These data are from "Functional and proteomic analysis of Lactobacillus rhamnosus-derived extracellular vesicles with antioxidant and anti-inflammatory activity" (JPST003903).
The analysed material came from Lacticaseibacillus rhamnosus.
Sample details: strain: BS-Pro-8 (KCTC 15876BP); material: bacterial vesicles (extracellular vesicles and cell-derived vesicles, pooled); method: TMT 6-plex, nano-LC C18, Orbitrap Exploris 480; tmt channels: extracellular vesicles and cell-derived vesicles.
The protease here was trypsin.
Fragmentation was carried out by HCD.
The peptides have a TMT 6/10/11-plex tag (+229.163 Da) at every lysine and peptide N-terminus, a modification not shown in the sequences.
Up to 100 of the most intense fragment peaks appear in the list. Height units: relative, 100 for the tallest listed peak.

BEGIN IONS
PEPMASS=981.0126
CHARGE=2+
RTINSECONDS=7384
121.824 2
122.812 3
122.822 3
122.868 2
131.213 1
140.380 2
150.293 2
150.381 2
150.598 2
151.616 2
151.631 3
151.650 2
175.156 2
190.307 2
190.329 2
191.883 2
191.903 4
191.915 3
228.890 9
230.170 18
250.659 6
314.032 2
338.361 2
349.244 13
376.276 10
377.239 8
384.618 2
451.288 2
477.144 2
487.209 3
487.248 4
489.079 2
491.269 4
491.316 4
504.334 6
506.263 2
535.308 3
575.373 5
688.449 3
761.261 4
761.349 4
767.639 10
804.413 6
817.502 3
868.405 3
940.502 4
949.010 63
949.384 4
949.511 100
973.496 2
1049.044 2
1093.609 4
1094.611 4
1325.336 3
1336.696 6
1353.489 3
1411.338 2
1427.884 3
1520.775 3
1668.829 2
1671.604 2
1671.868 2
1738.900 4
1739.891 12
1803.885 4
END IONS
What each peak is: 376.28 (y1), 504.33 (y2), 575.37 (y3), 688.45 (y4), 817.50 (y5), 1093.61 (y7), 377.24 (b1), 535.31 (b3), 868.41 (b6), 1520.78 (y12-CH4SO), 804.41 (b6-CH4SO), 349.24 (a1), 949.01 (precursor-CH4SO++), 230.17 (tag ion), 949.51 (precursor-CH4SO++ isotope), 1094.61 (y7 isotope)
Sequence: FGTM(ox)ADFEELAQK (strong, 90%)
PTMs: oxidation on M4; Molecular formula: C82[13C]8H139N17[15N]2O27S; Monoisotopic mass: 1960.0018 Da; Precursor error: +4.5 ppm; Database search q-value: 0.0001; Neutral mass: 1960.011 Da; Residues the ladder does not order: G2-T3, M4-D6, F7-E8